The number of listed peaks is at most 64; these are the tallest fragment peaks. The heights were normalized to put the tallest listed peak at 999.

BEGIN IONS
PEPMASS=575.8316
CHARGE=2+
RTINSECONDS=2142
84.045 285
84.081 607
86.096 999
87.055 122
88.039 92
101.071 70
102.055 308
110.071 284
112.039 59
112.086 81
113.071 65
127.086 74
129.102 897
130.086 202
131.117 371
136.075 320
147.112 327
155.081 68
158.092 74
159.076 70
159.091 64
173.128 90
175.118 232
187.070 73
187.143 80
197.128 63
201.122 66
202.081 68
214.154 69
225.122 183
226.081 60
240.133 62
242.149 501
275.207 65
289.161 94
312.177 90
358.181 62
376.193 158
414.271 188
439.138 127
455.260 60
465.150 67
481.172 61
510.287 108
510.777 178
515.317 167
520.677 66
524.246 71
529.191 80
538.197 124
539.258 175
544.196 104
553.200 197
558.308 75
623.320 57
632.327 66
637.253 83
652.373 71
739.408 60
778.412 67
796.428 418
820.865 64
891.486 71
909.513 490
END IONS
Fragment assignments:
86.096	L/I immonium
129.102	y1-H2O
84.081	K-NH3 immonium
242.149	b2
909.513	y9
796.428	y8
147.112	y1
84.045	Q-NH3 immonium
110.071	H immonium
130.086	y1-NH3
414.271	y4
225.122	b2-NH3
510.777	y10-NH3(2+)
515.317	y5
510.287	y10-H2O(2+)
127.086	int. GP-CO
652.373	y6
159.076	int. TG
101.071	Q immonium
214.154	a2
155.081	int. GP
778.412	y8-H2O
455.260	y9(2+)
739.408	y7
Assignment: LQIGSHTGPIK
P(correct): 99%
Chemical formula: C51H87N15O15
Precursor error: -1.7 ppm
Explained intensity: 60%
Bond coverage: 7 of 10
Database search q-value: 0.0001

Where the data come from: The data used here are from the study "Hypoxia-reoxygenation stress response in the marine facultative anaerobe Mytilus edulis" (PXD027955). Sample from Mytilus edulis. Recorded for this sample: material: digestive gland mitochondria; extract: phosphoprotein enrichment; treatment: hypoxia-reoxygenation (10 min anoxia, 15 min reoxygenation). Proteins were subjected to digestion with trypsin. Acquisition instrument: Q Exactive.